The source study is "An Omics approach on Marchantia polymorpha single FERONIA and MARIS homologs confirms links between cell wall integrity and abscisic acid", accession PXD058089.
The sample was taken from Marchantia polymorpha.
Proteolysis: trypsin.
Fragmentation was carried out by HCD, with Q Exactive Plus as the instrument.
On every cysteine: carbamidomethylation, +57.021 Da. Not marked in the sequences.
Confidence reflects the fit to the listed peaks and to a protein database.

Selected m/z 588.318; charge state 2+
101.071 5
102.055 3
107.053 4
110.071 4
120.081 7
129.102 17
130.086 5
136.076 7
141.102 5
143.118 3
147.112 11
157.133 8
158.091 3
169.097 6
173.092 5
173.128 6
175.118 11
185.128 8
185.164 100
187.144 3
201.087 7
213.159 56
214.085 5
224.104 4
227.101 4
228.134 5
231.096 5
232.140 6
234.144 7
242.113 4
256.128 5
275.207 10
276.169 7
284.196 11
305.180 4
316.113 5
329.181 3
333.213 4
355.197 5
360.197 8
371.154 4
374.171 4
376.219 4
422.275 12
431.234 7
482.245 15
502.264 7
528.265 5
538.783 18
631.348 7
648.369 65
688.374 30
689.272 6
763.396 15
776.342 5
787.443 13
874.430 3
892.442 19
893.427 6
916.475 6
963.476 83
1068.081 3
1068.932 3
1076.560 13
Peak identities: 147.112 is y1 +K; 275.207 is y2 +K; 422.275 is y3 +F; 648.369 is y5 +PE; 763.396 is y6 +D; 892.442 is y7 +E; 963.476 is y8 +A; 482.245 is y8^2; 1076.560 is y9 +L; 538.783 is y9^2; 213.159 is b2 +VL; 284.196 is b3 +A; 528.265 is b5 +ED; 129.102 is y1-18; 130.086 is y1-17; 631.348 is y5-17; 874.430 is y7-18; 185.164 is a2; 157.133 is internal-LA-28; 173.092 is internal-AE-28; 185.128 is internal-LA; 201.087 is internal-AE; 227.101 is internal-PE; 276.169 is internal-FK; 316.113 is internal-AED; 374.171 is internal-PEF; 502.264 is internal-PEFK; 102.055 is imm E; 120.081 is imm F
Suggested sequence: VLAEDPEFKK (0.99)
PTMs: none; Molecular formula: C54H86N12O17; Calculated monoisotopic mass: 1174.6234 Da; Matched intensity: 72%; Bonds covered: 8 of 9; Source protein: Plant heme peroxidase family profile domain-containing protein (AXG93_4697s1380, A0A176VQC6); Organism: Marchantia polymorpha; Neutral mass: 1174.621 Da; Residues the ladder does not order: P6-E7